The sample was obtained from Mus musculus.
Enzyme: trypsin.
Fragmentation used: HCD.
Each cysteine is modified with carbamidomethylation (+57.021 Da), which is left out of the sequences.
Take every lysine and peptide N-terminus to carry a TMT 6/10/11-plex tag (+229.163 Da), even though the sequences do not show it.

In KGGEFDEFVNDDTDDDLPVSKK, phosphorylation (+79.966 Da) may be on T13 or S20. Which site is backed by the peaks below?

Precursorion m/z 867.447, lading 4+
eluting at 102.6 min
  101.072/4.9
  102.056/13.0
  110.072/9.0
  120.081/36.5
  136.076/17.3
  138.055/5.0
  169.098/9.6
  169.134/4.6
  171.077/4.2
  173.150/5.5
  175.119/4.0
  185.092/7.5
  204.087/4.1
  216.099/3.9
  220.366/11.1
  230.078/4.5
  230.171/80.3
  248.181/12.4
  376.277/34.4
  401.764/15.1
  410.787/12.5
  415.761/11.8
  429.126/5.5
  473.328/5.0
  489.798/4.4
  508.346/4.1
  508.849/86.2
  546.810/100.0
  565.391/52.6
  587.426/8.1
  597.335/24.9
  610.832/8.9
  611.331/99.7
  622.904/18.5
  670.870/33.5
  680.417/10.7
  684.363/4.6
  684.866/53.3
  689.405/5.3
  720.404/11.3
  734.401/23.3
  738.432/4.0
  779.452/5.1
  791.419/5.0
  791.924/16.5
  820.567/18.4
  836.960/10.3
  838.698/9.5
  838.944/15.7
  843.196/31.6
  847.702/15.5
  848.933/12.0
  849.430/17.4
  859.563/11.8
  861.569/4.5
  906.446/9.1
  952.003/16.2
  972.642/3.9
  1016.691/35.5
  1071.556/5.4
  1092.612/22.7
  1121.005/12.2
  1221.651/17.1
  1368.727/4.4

With the modification at T13, the peptide reads KGGEFDEFVNDDT(ph)DDDLPVSKK. y5++ at 508.849, y6++ at 565.391 and y5+ at 1016.691 can be matched with the modification on T13, but not with it on S20.

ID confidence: 99%
Ions assigned:
- 102.056: E immonium
- 120.081: F immonium
- 230.078: ND internal
- 230.171: whole tag
- 376.277: y1+
- 410.787: y3++
- 415.761: b4++
- 508.849: y5++
- 546.810: b6++
- 565.391: y6++
- 587.426: b1+
- 611.331: b7++
- 622.904: y7++
- 680.417: y8++
- 684.866: b8++
- 734.401: b9++
- 779.452: y10-H3PO4++
- 791.419: b10++
- 820.567: y3+
- 836.960: y11-H3PO4++
- 848.933: b11++
- 849.430: b11++ 13C
- 906.446: b12++
- 1016.691: y5+
- 1092.612: b6+
- 1221.651: b7+
- 1368.727: b8+